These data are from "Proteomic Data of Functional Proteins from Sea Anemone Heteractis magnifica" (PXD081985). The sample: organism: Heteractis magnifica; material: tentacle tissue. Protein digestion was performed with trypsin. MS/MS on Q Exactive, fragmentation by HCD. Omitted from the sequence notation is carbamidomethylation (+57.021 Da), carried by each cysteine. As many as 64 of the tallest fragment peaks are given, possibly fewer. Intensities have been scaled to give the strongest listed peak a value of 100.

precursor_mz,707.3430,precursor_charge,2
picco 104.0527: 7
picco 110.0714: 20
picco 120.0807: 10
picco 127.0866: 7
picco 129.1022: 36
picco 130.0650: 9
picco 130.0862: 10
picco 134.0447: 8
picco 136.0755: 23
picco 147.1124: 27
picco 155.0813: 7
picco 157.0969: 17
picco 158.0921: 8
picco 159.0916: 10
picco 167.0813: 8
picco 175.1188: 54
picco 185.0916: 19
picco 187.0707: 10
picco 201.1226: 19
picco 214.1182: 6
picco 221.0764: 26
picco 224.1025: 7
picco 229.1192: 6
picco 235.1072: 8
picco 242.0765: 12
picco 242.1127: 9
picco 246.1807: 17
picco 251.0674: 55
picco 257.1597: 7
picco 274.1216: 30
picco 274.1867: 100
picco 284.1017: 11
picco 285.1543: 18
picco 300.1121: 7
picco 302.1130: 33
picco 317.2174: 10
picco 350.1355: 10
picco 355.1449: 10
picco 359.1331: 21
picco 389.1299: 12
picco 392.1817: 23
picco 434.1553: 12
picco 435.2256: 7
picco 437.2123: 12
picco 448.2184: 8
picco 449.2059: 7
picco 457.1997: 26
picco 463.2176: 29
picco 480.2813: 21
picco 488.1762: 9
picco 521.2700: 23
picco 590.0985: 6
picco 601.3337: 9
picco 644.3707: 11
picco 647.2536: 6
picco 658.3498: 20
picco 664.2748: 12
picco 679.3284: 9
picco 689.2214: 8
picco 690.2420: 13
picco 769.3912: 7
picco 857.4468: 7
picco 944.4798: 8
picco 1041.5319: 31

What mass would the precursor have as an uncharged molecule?
1412.671 Da, i.e. (m/z − 1.00728) × 2.

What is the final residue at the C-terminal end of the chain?
K, lysine.

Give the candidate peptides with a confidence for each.
MGPSPSAQGPGSNVK
Match probability: 0.99

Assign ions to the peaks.
y1 +K	147.1124
y2 +V	246.1807
y6	601.3337
y7 +G	658.3498
y9 +AQ	857.4468
y10 +S	944.4798
y11 +P	1041.5319
y11++	521.2700
y1-H2O	129.1022
y1-NH3	130.0862
b4-H2O	355.1449
immonium M	104.0527

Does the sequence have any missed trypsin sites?
None present.

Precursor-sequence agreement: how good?
The calculated value is m/z 707.3432, and the resulting error is -0.3 ppm.